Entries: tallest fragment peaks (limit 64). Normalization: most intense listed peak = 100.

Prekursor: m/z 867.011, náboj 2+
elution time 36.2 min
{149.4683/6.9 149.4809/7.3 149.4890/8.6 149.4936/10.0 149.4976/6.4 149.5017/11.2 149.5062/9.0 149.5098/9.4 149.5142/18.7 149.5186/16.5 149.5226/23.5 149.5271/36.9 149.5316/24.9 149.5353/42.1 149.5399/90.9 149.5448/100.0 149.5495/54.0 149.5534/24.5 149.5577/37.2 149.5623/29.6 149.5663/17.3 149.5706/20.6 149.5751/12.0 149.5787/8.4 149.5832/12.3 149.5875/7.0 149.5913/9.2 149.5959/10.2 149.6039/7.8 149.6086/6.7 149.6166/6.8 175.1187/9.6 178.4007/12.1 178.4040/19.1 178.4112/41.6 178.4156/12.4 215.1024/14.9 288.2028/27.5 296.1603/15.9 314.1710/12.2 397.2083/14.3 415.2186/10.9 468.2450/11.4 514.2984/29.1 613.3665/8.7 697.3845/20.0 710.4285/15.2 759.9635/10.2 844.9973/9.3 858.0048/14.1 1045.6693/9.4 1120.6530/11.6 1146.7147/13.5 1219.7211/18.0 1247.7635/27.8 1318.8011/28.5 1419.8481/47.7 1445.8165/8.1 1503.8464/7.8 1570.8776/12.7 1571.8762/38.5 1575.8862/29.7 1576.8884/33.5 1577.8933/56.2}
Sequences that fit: {"[Acetyl]-ATVTATTK[TMTpro]VPEIR": "99%"}
Modified residues: acetylation on the N-terminus and a TMTpro tag on K8 | Formula: C70[13C]7H134N18[15N]2O24 | Matched intensity: 27% | Residues the ladder does not order: A1-T2, P10-E11
Peak assignments: 1419.8481: y10+ | 514.2984: y4+ | 1318.8011: y9+ | 1247.7635: y8+ | 288.2028: y2+ | 1219.7211: b9+ | 296.1603: b3-H2O+ | 710.4285: y10++ | 215.1024: b2+ | 397.2083: b4-H2O+ | 858.0048: precursor-H2O++ | 1146.7147: y7+ | 314.1710: b3+ | 1120.6530: b8+ | 468.2450: b5-H2O+ | 415.2186: b4+ | 759.9635: y11++ | 175.1187: y1+ | 1045.6693: y6+ | 613.3665: y5+ | 1445.8165: b11+

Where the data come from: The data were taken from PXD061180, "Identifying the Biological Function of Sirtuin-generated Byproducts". The sample under study is from Homo sapiens. Experimental condition: strain: HCT116; material: cell lysate; extract: soluble fraction after 48-58 °C heat gradient; multiplexed treatments: water control, O-acetyl-ADP-ribose, ADP-ribose, nicotinamide, NAD, AMP (1 mM each). Enzymatic digestion was performed using trypsin. MS/MS on Orbitrap Fusion Lumos, fragmentation by HCD.